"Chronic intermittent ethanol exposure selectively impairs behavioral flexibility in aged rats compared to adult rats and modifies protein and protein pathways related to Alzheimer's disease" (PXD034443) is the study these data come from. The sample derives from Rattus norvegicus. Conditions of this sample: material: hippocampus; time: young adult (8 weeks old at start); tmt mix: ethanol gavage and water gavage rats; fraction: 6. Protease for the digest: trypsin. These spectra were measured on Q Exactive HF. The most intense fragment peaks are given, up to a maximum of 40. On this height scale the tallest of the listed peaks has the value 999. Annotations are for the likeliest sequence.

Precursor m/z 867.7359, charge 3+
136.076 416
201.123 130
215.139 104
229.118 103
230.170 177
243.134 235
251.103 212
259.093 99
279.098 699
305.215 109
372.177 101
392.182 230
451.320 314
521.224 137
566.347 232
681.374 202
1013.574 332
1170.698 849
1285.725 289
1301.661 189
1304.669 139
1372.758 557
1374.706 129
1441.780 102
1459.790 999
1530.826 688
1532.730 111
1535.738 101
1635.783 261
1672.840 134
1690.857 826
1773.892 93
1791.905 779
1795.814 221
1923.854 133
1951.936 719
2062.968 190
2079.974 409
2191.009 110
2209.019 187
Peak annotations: 136.076 (Imm-Y) | 201.123 (internal DL-CO) | 215.139 (internal LE-CO) | 229.118 (internal DL) | 243.134 (internal LE) | 251.103 (a2) | 259.093 (internal EE) | 279.098 (b2) | 305.215 (whole tag) | 372.177 (internal LEE) | 392.182 (b3) | 451.320 (y1) | 521.224 (b4) | 566.347 (y2) | 681.374 (y3) | 1170.698 (y5) | 1285.725 (y6) | 1372.758 (y7) | 1441.780 (y8-H2O) | 1459.790 (y8) | 1530.826 (y9) | 1672.840 (y10-H2O) | 1690.857 (y10) | 1773.892 (y11-H2O) | 1791.905 (y11) | 1951.936 (y12) | 2062.968 (y13-H2O)
Match: YDLEEC[+57.0215]TC[+57.0215]ASSDGK[+304.2071]DDK[+304.2071] [0.99]
Formula: C94[13C]14H171N23[15N]4O42S2 | Error: -0.3 ppm | Backbone bonds with an ion: 14 of 16 | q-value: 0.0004 | Source protein: Disintegrin and metalloproteinase domain-containing protein 10 (Adam10, Q10743) | Protein positions: 576-592 | Order not fixed by the main ion series: Y1-D2, G13-K14